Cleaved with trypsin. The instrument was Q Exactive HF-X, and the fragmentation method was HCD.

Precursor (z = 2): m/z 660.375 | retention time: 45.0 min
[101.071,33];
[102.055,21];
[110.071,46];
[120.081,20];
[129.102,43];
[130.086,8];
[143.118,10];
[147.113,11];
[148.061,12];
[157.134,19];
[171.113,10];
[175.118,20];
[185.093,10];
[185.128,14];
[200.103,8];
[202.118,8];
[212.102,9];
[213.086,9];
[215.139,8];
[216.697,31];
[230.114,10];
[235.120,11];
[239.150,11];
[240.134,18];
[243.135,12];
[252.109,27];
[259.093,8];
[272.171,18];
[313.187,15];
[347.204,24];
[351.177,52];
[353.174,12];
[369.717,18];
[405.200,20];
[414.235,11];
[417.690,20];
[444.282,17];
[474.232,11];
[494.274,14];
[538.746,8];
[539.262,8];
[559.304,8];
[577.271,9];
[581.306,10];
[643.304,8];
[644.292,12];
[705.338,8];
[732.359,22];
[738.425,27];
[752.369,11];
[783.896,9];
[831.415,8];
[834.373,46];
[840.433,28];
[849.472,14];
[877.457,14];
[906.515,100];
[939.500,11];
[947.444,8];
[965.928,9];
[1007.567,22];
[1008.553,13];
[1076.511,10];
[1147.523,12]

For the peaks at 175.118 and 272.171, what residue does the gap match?
Spacing 97.053 -> proline (P), residue mass 97.053.

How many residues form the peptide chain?
Length: 12 residues.

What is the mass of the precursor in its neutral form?
1318.735 Da, found by subtracting 1.00728 from the m/z and multiplying the difference by 2.

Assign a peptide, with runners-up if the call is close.
ALQTPAPQQIPR (99%)

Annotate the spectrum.
m/z 101.071: Imm-Q
m/z 157.134: a2
m/z 175.118: y1
m/z 185.128: b2
m/z 272.171: y2
m/z 313.187: b3
m/z 369.717: y6 2+
m/z 414.235: b4
m/z 559.304: y10-H2O 2+
m/z 738.425: y6
m/z 906.515: y8
m/z 1007.567: y9
Further peaks fit a co-eluting peptide: NHVPEQELEAVAQQKEE [z=3] - y1 148.061, b2 252.109, b3 351.177, y3 405.200, b5 577.271, y7 831.415, b7 834.373